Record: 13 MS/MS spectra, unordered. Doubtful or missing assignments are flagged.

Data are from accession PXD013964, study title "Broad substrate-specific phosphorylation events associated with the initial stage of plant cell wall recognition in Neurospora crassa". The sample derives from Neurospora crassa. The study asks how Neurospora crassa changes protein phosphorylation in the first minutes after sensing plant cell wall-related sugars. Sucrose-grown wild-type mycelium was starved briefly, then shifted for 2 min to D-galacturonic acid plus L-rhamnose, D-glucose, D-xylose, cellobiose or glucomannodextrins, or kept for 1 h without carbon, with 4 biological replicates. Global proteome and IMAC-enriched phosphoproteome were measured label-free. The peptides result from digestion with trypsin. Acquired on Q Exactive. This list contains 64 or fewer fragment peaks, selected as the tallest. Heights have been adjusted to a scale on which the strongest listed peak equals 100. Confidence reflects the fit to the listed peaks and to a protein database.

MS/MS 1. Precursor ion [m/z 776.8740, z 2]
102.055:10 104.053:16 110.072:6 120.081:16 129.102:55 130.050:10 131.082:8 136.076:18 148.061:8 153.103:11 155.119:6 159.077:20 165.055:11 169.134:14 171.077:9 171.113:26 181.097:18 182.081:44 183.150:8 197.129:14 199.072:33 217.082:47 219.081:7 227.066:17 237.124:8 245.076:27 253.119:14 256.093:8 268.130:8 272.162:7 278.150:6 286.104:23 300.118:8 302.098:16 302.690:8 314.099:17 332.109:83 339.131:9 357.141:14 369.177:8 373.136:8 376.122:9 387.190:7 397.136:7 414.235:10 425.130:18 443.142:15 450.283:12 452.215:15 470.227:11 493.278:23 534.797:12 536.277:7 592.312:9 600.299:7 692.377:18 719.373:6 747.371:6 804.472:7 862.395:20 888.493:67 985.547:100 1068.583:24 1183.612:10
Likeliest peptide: LGTDT(ph)PPVRPVSAY
Reliability: near certain
PTMs: phosphorylation on T5 | Formula: C66H106N17O24P | From protein: Chitin synthase 1 (chs-1, P29070) | Residues the ladder does not order: L1-G2, P7-V8, P10-S12
Assignments: 136.076 Imm-Y, 153.103 b2-H2O, 171.113 b2, 182.081 y1, 253.119 y2, 272.162 b3, 369.177 b4-H2O, 387.190 b4, 450.283 internal PPVR, 470.227 b5-H3PO4, 493.278 y9^2+, 534.797 y10-H3PO4^2+, 536.277 y5, 592.312 y11-H3PO4^2+, 692.377 y6, 888.493 y8, 985.547 y9, 1068.583 y10-H3PO4, 1183.612 y11-H3PO4

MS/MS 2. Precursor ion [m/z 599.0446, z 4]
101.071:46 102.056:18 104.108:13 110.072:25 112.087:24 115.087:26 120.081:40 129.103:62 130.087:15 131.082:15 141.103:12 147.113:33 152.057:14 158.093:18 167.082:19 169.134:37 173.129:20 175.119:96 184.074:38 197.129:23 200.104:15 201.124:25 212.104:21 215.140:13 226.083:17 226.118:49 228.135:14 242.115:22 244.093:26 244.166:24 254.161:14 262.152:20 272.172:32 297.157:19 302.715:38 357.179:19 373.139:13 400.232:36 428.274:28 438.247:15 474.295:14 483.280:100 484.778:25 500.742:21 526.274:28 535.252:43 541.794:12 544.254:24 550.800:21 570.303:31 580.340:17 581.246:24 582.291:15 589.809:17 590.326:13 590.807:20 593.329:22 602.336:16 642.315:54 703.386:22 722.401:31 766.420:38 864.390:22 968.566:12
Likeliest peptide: SRRT(ph)PPPQSLTVQPVTS(ph)PQR picked at isotope +1
Reliability: toss-up
Other candidates: S(ph)RRTPPPQSLTVQPVTS(ph)PQR picked at isotope +1 (long shot); SRRT(ph)PPPQSLTVQPVT(ph)SPQR picked at isotope +1 (long shot); S(ph)RRTPPPQSLTVQPVT(ph)SPQR picked at isotope +1 (long shot)
The doubt is over which residue is modified.
From protein: COPII coat assembly protein sec16 (sec16, Q9HEC9)
Assignments for the leading candidate: 101.071 Imm-Q, 112.087 Imm-R-NH3, 158.093 y1-NH3, 175.119 y1, 400.232 y3, 483.280 b4-H3PO4, 500.742 b8^2+, 535.252 b9-H2O^2+, 544.254 b9^2+, 570.303 y5-H3PO4, 580.340 b5-H3PO4, 581.246 b4, 602.336 b11-H3PO4^2+, 642.315 b11-H2O^2+, 766.420 y7-H3PO4, 864.390 y7

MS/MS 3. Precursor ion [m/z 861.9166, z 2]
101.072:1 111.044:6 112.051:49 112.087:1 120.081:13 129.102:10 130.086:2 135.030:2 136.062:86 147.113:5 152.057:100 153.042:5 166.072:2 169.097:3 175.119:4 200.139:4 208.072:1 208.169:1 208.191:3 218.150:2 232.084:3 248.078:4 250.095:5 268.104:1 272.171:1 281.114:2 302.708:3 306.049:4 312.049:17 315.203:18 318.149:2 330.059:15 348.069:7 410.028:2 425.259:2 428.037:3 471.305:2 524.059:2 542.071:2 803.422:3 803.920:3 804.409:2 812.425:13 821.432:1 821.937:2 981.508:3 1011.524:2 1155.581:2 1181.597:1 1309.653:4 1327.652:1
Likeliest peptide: RKAS(ph)TVGSPDEAQPAK picked at isotope +1
Reliability: likely
Other candidates: RKASTVGS(ph)PDEAQPAK picked at isotope +1 (long shot); RKAST(ph)VGSPDEAQPAK picked at isotope +1 (long shot)
The doubt is over which residue is modified.
From protein: RanBD1 domain-containing protein (NCU06644, Q1K6W4)
Assignments for the leading candidate: 101.072 Imm-Q, 112.087 Imm-R-NH3, 129.102 y1-H2O, 130.086 y1-NH3, 147.113 y1, 200.139 y2-H2O, 218.150 y2, 315.203 y3, 425.259 b4-H3PO4, 812.425 precursor-H3PO4^2+, 981.508 b10-H3PO4, 1181.597 b12-H3PO4, 1309.653 b13-H3PO4

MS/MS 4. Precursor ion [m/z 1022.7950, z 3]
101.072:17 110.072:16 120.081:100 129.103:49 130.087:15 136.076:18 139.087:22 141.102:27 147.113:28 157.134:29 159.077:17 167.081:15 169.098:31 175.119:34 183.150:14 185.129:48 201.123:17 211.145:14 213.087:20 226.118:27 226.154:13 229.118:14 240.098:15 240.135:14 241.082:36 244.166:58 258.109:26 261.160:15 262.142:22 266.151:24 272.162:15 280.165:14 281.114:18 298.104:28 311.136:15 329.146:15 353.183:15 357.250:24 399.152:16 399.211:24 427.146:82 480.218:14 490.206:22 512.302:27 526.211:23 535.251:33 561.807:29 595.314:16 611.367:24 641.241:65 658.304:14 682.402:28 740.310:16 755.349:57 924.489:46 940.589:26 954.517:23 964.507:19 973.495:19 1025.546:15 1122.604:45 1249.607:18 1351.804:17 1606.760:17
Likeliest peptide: IASSTFPPAPGDHT(ph)PPYPELYQELDDK picked at isotope +1
Reliability: long shot
Other candidates: IASST(ph)FPPAPGDHTPPYPELYQELDDK picked at isotope +1 (long shot)
The doubt is over which residue is modified.
Assignments for the leading candidate: 101.072 Imm-Q, 110.072 Imm-H, 120.081 Imm-F, 129.103 y1-H2O, 130.087 y1-NH3, 136.076 Imm-Y, 147.113 y1, 157.134 a2, 185.129 b2, 226.118 internal APG, 244.166 a3, 262.142 y2, 266.151 internal PPA, 272.162 b3, 535.251 internal PPAPGD, 755.349 y12^2+, 1249.607 y10, 1606.760 y13

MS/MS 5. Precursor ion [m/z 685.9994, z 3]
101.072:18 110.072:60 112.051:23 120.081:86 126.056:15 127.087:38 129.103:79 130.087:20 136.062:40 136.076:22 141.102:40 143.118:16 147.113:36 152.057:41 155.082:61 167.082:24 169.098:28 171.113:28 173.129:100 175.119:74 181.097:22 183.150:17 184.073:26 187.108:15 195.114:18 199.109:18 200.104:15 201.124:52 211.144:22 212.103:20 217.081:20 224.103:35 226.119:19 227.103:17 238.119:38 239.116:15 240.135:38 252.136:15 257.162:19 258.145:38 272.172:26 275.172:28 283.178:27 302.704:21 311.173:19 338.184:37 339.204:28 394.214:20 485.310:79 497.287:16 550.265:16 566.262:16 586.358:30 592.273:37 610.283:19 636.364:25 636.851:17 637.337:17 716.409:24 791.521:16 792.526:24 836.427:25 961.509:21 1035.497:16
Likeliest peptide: DTS(ph)PGLGPPPENNLTPLQK picked at isotope +1
Reliability: likely
Assignments: 101.072 Imm-Q, 129.103 y1-H2O, 130.087 y1-NH3, 147.113 y1, 217.081 b2, 257.162 y2-H2O, 258.145 y2-NH3, 275.172 y2, 485.310 y4, 586.358 y5, 610.283 b7-H3PO4

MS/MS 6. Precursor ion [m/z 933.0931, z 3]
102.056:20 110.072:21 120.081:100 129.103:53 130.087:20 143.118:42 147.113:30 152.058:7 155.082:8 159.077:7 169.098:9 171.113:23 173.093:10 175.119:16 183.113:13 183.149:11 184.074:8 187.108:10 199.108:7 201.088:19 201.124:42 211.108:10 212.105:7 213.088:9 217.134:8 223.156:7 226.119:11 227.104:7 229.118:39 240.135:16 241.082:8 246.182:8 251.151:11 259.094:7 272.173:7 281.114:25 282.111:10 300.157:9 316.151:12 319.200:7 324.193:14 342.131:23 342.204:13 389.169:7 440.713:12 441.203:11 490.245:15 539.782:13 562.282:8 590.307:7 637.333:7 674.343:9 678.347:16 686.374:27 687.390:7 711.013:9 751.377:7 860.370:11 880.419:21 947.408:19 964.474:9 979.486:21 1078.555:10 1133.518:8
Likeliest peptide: HISDIANEVVTSAEVSVS(ph)GGSDNEATK picked at isotope +1
Reliability: toss-up
Other candidates: HISDIANEVVTSAEVSVSGGS(ph)DNEATK picked at isotope +1 (toss-up); HISDIANEVVTSAEVS(ph)VSGGSDNEATK picked at isotope +1 (long shot)
The doubt is over which residue is modified.
From protein: Uncharacterized protein (NCU05219, V5IP34)
Assignments for the leading candidate: 102.056 Imm-E, 110.072 Imm-H, 129.103 y1-H2O, 130.087 y1-NH3, 147.113 y1, 223.156 a2, 251.151 b2, 300.157 internal DIA, 316.151 internal ISD, 319.200 y3, 389.169 internal TSAE, 440.713 b8^2+, 490.245 b9^2+, 539.782 b10^2+, 562.282 y5, 590.307 b11^2+, 637.333 b6, 751.377 b7, 860.370 y9-H2O, 880.419 b8, 947.408 y10-H3PO4, 979.486 b9, 1078.555 b10, 1133.518 y12-H3PO4

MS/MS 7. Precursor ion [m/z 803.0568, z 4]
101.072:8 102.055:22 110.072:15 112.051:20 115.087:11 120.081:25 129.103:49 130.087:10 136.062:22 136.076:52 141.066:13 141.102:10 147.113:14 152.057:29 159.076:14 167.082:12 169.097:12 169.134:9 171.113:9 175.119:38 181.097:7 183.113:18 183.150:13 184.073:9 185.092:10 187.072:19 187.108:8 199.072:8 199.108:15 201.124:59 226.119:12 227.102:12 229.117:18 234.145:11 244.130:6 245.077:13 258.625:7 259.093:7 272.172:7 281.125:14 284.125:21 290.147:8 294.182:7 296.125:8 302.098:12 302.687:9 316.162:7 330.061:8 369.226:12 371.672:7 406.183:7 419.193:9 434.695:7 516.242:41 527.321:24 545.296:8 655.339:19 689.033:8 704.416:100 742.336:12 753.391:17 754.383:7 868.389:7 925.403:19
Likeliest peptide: ADDGEEEGEERLEFDDEGYGGS(ph)PEPEDR picked at isotope +1
Reliability: very likely
PTMs: phosphorylation on S22 | Formula: C127H183N34O62P | From protein: DNA-directed RNA polymerase subunit (NCU01638, F5HFM2) | Residues the ladder does not order: A1-D2, G4-S22, P23-E24
Assignments: 102.055 Imm-E, 120.081 Imm-F, 136.076 Imm-Y, 159.076 a2, 175.119 y1, 187.072 b2, 258.625 y4^2+, 290.147 y2, 302.098 b3, 371.672 y6^2+, 406.183 y7-H3PO4^2+, 419.193 y3, 434.695 y8-H3PO4^2+, 516.242 y4, 742.336 y6, 868.389 y8-H3PO4, 925.403 y9-H3PO4

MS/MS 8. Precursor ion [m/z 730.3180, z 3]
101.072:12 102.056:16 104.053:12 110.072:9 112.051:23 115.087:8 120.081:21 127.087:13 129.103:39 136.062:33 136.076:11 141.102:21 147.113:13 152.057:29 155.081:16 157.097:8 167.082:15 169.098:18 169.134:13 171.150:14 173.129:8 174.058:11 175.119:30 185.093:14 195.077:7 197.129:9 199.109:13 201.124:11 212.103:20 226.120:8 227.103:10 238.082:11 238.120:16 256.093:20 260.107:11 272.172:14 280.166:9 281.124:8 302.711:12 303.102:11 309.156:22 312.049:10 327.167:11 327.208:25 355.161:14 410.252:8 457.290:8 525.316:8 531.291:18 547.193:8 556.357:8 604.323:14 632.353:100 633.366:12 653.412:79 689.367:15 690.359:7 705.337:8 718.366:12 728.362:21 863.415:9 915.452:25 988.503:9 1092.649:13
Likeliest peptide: MQFASPDVQTS(ph)PESAPATSR picked at isotope +2
Reliability: long shot
Other candidates: MQFAS(ph)PDVQTSPESAPATSR picked at isotope +2 (long shot); MQFASPDVQT(ph)SPESAPATSR picked at isotope +2 (long shot)
The doubt is over which residue is modified.
Assignments for the leading candidate: 101.072 Imm-Q, 102.056 Imm-E, 104.053 Imm-M, 120.081 Imm-F, 175.119 y1, 260.107 b2, 531.291 y5, 689.367 y7, 915.452 y9

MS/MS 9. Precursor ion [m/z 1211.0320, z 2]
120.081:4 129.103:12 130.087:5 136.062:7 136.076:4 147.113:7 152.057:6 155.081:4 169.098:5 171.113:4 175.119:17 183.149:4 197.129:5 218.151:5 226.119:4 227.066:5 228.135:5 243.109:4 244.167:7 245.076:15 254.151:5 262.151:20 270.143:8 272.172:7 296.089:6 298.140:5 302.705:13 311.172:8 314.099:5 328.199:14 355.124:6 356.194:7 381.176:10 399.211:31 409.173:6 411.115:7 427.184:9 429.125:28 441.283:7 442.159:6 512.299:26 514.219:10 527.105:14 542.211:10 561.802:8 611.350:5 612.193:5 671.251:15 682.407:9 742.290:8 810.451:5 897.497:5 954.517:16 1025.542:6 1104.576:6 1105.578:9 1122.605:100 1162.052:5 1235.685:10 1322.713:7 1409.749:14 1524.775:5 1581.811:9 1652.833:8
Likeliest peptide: DES(ph)DIEAGDSSLPAGSQAVIHSR
Reliability: near certain
PTMs: phosphorylation on S3 | Formula: C95H154N29O43P | From protein: Nascent polypeptide-associated complex subunit alpha (npc-1, Q7SI17) | Residues the ladder does not order: D1-E2, S3-D4, I5-E6, A18-V19
Assignments: 169.098 internal PA, 171.113 internal AV, 175.119 y1, 226.119 internal PAG, 227.066 b2-H2O, 245.076 b2, 262.151 y2, 314.099 b3-H3PO4, 399.211 y3, 429.125 b4-H3PO4, 512.299 y4, 527.105 b4, 542.211 b5-H3PO4, 561.802 y11^2+, 671.251 b6-H3PO4, 682.407 y6, 742.290 b7-H3PO4, 810.451 y7, 897.497 y8, 954.517 y9, 1025.542 y10, 1104.576 y11-H2O, 1105.578 y11-NH3, 1122.605 y11, 1162.052 precursor-H3PO4^2+, 1235.685 y12, 1322.713 y13, 1409.749 y14, 1524.775 y15, 1581.811 y16, 1652.833 y17

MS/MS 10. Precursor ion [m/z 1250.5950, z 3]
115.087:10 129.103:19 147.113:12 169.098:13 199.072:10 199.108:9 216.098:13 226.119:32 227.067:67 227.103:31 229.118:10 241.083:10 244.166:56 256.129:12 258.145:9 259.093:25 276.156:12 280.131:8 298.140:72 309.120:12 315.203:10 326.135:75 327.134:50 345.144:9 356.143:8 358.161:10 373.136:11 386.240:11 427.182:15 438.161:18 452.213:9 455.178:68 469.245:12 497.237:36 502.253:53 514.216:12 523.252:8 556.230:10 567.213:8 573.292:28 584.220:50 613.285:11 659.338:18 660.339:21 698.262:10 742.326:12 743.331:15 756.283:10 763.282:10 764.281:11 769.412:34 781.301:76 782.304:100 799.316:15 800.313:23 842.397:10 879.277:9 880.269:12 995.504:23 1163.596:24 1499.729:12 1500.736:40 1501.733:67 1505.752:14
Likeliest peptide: SSGS(ph)PVPS(ph)PVKAPLQEPQPEAPSASPAPEPVAPEEK picked at isotope +1
Reliability: toss-up
Other candidates: S(ph)SGSPVPS(ph)PVKAPLQEPQPEAPSASPAPEPVAPEEK picked at isotope +1 (long shot); SS(ph)GSPVPS(ph)PVKAPLQEPQPEAPSASPAPEPVAPEEK picked at isotope +1 (long shot)
The doubt is over which residue is modified.
From protein: SAP domain-containing protein (NCU07731, Q7S8Q9)
Assignments for the leading candidate: 129.103 y1-H2O, 147.113 y1, 258.145 y2-H2O, 276.156 y2, 497.237 b6-H3PO4, 502.253 y4, 573.292 y5, 769.412 y7, 995.504 y9, 1163.596 y11, 1505.752 y15

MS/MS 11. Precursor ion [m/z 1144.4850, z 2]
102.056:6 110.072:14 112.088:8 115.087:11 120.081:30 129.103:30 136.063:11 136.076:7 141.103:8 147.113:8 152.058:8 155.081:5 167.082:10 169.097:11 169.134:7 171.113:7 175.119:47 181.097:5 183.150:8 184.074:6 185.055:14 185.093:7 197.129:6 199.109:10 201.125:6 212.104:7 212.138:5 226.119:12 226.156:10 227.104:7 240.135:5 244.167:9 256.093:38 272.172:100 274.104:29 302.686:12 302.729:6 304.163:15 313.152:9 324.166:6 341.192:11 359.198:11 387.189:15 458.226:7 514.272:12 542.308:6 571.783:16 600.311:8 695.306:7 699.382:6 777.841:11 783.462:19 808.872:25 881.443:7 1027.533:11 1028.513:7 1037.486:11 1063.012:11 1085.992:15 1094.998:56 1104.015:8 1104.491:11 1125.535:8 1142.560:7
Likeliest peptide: DSAIADMEVDDEDGTRKS(ph)PR picked at isotope +1
Reliability: very likely
Other candidates: DSAIADMEVDDEDGT(ph)RKSPR picked at isotope +1 (long shot)
The doubt is over which residue is modified.
PTMs: phosphorylation on S18 | Formula: C87H144N27O41PS | From protein: Double-strand-break repair protein rad21 (NCU03291, Q7SDW4) | Residues the ladder does not order: D1-A3, D6-D13, G14-S18
Assignments for the leading candidate: 102.056 Imm-E, 112.088 Imm-R-NH3, 175.119 y1, 185.055 b2-H2O, 256.093 b3-H2O, 272.172 y2, 274.104 b3, 341.192 y3-H3PO4, 387.189 b4, 458.226 b5, 571.783 y10-H3PO4^2+, 783.462 y7-H3PO4, 808.872 y14-H3PO4^2+, 881.443 y7, 1027.533 y9-H3PO4, 1037.486 y19-H3PO4^2+, 1094.998 precursor-H3PO4^2+, 1142.560 y10-H3PO4

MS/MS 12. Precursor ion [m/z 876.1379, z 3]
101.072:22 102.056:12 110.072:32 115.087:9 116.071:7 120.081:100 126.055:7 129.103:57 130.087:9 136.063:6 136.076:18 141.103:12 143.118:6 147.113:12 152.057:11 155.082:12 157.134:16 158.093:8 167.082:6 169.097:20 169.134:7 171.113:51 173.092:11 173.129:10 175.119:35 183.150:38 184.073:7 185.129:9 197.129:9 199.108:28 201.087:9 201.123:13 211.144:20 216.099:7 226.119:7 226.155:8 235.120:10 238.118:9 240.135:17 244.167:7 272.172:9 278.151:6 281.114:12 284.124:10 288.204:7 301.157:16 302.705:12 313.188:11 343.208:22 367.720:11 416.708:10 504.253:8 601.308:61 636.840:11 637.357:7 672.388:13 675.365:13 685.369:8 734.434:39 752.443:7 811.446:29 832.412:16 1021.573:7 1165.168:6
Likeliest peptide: TPPPVLQHPGLFDAPLIPPKS(ph)PAR picked at isotope +1
Reliability: toss-up
Assignments: 101.072 Imm-Q, 110.072 Imm-H, 120.081 Imm-F, 158.093 y1-NH3, 171.113 a2, 175.119 y1, 199.108 b2, 278.151 b3-H2O, 284.124 internal DAP, 343.208 y3, 367.720 y7-H3PO4^2+, 416.708 y7^2+, 672.388 internal PPVLQH, 734.434 y7-H3PO4, 752.443 y14-H3PO4^2+, 832.412 y7, 1165.168 y22-H3PO4^2+

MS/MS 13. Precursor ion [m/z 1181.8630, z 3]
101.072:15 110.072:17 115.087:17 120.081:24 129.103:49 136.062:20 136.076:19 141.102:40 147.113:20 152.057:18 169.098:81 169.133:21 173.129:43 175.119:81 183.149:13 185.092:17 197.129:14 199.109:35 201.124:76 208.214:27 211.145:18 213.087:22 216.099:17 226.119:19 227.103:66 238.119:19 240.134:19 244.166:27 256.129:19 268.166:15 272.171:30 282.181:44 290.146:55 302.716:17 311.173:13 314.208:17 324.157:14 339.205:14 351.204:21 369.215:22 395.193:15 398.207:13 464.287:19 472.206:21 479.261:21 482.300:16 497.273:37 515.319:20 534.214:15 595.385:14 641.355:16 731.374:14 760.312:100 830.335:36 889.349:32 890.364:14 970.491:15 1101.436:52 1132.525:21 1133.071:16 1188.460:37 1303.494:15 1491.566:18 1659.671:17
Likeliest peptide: SLLPALS(ph)QPVAATTPEPEPASTDSPDEPEEDDR picked at isotope +2
Reliability: toss-up
Other candidates: SLLPALSQPVAATT(ph)PEPEPASTDSPDEPEEDDR picked at isotope +2 (long shot); SLLPALSQPVAAT(ph)TPEPEPASTDSPDEPEEDDR picked at isotope +2 (long shot)
The doubt is over which residue is modified.
From protein: Mis12 domain-containing protein (NCU06463, Q7RYV6)
Assignments for the leading candidate: 101.072 Imm-Q, 173.129 a2, 175.119 y1, 201.124 b2, 238.119 internal PAS-H2O, 256.129 internal PAS, 268.166 internal PVA, 282.181 internal LPA, 290.146 y2, 314.208 b3, 324.157 internal PEP, 339.205 internal PVAA, 395.193 internal PEPA, 464.287 b5-H2O, 472.206 internal PASTD, 482.300 b5, 534.214 y4, 595.385 b6, 760.312 y6, 830.335 y15^2+, 889.349 y7, 1101.436 y9, 1188.460 y10, 1303.494 y11, 1491.566 y13, 1659.671 y15